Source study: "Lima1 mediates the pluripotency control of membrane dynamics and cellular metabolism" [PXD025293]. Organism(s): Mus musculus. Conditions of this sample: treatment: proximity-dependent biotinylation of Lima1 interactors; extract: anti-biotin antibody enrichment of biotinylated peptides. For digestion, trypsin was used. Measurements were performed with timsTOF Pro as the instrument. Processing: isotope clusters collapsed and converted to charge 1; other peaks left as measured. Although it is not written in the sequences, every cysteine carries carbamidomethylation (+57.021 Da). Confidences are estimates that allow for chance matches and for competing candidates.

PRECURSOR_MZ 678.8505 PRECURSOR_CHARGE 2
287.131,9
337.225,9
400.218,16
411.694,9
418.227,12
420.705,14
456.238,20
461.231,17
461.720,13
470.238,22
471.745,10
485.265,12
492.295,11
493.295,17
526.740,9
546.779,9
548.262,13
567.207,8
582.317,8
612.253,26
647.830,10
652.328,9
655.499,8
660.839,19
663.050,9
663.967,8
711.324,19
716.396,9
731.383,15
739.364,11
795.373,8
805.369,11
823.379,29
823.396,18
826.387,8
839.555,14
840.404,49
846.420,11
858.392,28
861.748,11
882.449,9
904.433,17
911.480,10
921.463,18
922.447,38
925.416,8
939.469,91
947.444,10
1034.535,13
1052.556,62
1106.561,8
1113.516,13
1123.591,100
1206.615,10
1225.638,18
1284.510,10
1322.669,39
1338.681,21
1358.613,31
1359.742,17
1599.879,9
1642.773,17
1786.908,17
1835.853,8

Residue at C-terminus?
Asparagine, N.

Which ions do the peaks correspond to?
y4 at 418.227 | b4 at 492.295 | b6 +SC at 739.364 | b7 +T at 840.404 | b7^2 at 420.705 | b8 +V at 939.469 | b8^2 at 470.238 | b9 +I at 1052.556 | b10 +A at 1123.591 | y3-H2O at 287.131 | y4-H2O at 400.218 | b3-H2O at 337.225 | b7-NH3 at 823.379 | b7-H2O^2 at 411.694 | b8-H2O at 921.463 | b8-NH3 at 922.447 | b8-H2O^2 at 461.231 | b8-NH3^2 at 461.720 | b9-H2O at 1034.535 | b10-NH3 at 1106.561 | b11-H2O at 1206.615 | a8 at 911.480

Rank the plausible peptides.
#1 QLLHSCTVIATN (99%)

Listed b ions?
b4, b6, b7, b8, b9 and b10.

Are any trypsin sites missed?
Missed sites: 0.